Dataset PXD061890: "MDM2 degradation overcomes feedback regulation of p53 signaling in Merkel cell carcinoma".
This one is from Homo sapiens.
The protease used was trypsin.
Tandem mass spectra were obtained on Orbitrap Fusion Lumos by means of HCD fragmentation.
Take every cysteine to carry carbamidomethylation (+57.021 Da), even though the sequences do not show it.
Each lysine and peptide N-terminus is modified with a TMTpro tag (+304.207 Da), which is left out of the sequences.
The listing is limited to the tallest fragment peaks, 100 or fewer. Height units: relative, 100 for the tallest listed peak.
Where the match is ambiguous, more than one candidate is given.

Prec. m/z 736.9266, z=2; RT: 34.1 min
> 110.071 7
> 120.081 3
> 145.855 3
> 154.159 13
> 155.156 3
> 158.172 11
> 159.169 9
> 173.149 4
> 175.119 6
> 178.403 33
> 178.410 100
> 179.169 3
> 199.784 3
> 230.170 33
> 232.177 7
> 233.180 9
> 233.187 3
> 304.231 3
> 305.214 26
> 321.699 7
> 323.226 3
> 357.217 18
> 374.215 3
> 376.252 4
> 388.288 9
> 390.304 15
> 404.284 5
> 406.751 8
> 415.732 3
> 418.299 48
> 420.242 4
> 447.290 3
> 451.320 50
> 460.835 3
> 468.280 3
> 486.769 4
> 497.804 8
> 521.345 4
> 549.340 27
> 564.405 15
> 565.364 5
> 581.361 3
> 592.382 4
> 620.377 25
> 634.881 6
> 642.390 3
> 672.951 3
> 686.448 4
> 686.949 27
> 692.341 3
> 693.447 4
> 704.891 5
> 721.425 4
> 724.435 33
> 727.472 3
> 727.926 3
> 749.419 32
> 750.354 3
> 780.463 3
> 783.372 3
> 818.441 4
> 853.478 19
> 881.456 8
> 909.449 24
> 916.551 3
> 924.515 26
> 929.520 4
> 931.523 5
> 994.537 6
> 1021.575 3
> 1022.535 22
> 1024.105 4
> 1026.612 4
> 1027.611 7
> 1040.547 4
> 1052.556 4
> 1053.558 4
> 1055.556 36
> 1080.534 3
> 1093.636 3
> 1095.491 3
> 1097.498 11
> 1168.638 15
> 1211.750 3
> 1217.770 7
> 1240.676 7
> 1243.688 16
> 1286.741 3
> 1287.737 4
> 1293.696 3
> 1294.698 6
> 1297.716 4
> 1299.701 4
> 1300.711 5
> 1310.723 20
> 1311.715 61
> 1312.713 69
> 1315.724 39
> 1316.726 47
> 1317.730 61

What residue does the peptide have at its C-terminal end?
The residue is lysine (K).

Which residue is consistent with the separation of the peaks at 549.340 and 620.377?
The gap comes to 71.037. The residue that fits is alanine (A), residue mass 71.037.

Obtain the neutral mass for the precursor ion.
That works out to 1471.839 Da: (m/z − 1.00728) × 2.

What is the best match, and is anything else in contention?
LMAECLK [0.99]

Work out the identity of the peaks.
451.320 [y1+], 418.299 [b1+], 1055.556 [y6+], 724.435 [y3+], 749.419 [b4+], 549.340 [b2+], 305.214 [cleaved tag], 924.515 [y5+], 620.377 [b3+], 909.449 [b5+], 1022.535 [b6+], 853.478 [y4+], 390.304 [a1+], 564.405 [y2+], 881.456 [a5+], 994.537 [a6+], 721.425 [a4+], 592.382 [a3+], 521.345 [a2+], 727.926 [parent-H2O++]